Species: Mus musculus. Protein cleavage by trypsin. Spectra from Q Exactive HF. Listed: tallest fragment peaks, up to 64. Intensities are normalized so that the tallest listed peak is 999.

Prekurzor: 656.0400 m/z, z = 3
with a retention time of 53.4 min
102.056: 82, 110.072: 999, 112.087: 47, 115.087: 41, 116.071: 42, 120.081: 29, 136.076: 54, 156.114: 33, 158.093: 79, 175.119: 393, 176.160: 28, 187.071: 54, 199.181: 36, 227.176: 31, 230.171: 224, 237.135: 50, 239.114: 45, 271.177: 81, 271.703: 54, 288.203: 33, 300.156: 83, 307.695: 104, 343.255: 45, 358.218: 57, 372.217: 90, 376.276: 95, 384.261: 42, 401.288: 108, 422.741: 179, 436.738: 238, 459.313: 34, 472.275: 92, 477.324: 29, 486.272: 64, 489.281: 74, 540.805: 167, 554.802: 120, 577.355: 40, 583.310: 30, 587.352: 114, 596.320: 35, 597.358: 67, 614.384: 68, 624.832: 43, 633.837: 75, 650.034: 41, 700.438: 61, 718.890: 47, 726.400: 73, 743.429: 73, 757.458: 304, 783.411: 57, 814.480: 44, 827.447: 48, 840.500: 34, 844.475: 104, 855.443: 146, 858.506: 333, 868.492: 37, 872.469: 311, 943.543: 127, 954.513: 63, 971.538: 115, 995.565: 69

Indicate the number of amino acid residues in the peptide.
15 residues in total.

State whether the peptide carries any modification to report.
Yes. What should be reported: a TMT 6/10/11-plex tag on the N-terminus.

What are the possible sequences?
[TMT6plex]-LRDEEVHTGLGELLR (0.99)

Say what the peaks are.
Imm-E = 102.056, Imm-H = 110.072, Imm-R-17 = 112.087, y1-17 = 158.093, y1 = 175.119, int(GE) = 187.071, int(LL-28) = 199.181, int(LL) = 227.176, cleaved tag = 230.171, int(VH) = 237.135, int(HT) = 239.114, y2-17 = 271.177, y2 = 288.203, int(LGE) = 300.156, b3^2 = 307.695, b1 = 343.255, b4^2 = 372.217, y3-17 = 384.261, y3 = 401.288, b5^2 = 436.738, b6^2 = 486.272, y9-18^2 = 489.281, b7^2 = 554.802, y5 = 587.352, b8-18^2 = 596.320, b3-17 = 597.358, b3 = 614.384, b9-18^2 = 624.832, b9^2 = 633.837, p-18^3 = 650.034, y6 = 700.438, b11^2 = 718.890, b4-17 = 726.400, b4 = 743.429, y7 = 757.458, b12^2 = 783.411, y8-18 = 840.500, a5 = 844.475, b5-17 = 855.443, y8 = 858.506, b5 = 872.469, a6 = 943.543, b6-17 = 954.513, b6 = 971.538, y9 = 995.565

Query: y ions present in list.
y1, y2, y3, y5, y6, y7, y8 and y9.

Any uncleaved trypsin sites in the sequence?
missed=1; after R2.

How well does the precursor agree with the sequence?
Theoretical m/z = 656.0355, thus error = +6.9 ppm.

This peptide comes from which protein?
Serpin H1 (Serpinh1, P19324), residues 101 to 115.